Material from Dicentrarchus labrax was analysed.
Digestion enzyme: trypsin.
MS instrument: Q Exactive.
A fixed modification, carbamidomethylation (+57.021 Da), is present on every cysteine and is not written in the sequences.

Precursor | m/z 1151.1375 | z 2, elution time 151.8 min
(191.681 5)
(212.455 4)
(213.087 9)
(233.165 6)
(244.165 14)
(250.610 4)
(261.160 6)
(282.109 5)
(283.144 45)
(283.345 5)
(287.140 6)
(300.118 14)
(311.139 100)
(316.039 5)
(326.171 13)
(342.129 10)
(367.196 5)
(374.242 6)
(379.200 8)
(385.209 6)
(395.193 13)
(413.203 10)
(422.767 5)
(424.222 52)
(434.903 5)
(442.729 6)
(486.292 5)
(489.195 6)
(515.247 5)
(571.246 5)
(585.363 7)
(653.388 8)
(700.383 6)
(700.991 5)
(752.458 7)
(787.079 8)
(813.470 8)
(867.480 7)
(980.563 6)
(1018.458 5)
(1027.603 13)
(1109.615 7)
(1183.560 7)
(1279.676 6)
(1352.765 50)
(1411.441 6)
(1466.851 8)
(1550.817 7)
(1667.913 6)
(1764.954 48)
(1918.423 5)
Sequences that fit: {"YFILPDSLPLDTLLVDIEPK": "99%"}
Mods: none | Protein match: Small nuclear ribonucleoprotein Sm D1 (A0A8P4KRT8) | Protein positions: 67-86 | Organism: Dicentrarchus labrax | Residues whose order the peaks leave open: Y1-F2, D6-L8, P9-D11, T12-L13, V15-D16, I17-E18, P19-K20
Peak identities:
311.139 b2
424.222 b3
1352.765 y12
1764.954 y16
283.144 a2
244.165 y2
300.118 internal PDS
326.171 internal LPD
1027.603 y9
413.203 internal LPDS
213.087 internal PD
653.388 internal PLDTLL
813.470 y7
700.383 y6
261.160 internal FI
1667.913 y15
233.165 internal FI-CO
374.242 internal FIL
486.292 y4
282.109 internal PDS-H2O